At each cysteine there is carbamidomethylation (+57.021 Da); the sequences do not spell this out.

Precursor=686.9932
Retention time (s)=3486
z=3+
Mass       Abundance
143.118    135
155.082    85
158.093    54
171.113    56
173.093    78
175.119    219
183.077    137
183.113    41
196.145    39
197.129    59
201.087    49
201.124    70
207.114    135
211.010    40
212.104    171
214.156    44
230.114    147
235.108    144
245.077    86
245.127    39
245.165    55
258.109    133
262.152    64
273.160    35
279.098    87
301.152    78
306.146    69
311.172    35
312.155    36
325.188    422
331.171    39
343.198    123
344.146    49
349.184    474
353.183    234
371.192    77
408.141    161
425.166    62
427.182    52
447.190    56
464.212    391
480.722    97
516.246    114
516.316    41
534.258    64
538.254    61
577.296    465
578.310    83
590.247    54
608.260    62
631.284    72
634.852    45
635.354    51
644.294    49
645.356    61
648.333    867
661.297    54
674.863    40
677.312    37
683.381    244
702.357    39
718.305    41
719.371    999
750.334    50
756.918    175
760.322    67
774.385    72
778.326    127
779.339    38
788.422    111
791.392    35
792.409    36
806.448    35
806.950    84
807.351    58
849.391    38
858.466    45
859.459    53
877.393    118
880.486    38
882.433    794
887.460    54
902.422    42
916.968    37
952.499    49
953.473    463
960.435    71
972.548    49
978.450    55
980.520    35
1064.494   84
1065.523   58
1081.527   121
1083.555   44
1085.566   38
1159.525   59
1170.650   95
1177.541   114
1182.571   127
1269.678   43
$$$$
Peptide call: EAGIYDEVTQAYAALDSSR
Assignment confidence: 99%
PTMs: none | Elemental formula: C88H135N23O34 | Bonds covered: 16 of 18 | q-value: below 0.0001 | Stretches of unproven order: E1-A2, D6-E7
Fragment ions: y1 at 175.119; y2 at 262.152; y3 at 349.184; y4 at 464.212; y5 at 577.296; y6 at 648.333; y7 at 719.371; y8 at 882.433; y9 at 953.473; y10 at 1081.527; y11 at 1182.571; b2 at 201.087; b3 at 258.109; b4 at 371.192; b5 at 534.258; b7 at 778.326; b8 at 877.393; b9 at 978.450; b11 at 1177.541; y1-NH3 at 158.093; y2-NH3 at 245.127; y3-H2O at 331.171; y4-NH3 at 447.190; b2-H2O at 183.077; b4-H2O at 353.183; b5-H2O at 516.246; b7-H2O at 760.322; b9-H2O at 960.435; b11-H2O at 1159.525; a2 at 173.093; a3 at 230.114; a4 at 343.198; a7 at 750.334; int(GI-CO) at 143.118; int(GI) at 171.113; int(VT-H2O) at 183.113; int(VT) at 201.124; int(AY-CO) at 207.114; int(AY) at 235.108; int(DE) at 245.077; int(YD) at 279.098; int(TQA) at 301.152; int(AYA) at 306.146; int(DEV) at 344.146; int(YDE) at 408.141

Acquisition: The sample under study is from Fusarium graminearum. Sample conditions: extract: stress granule-enriched fraction. The proteins underwent trypsin digestion. For these measurements the instrument was Q Exactive.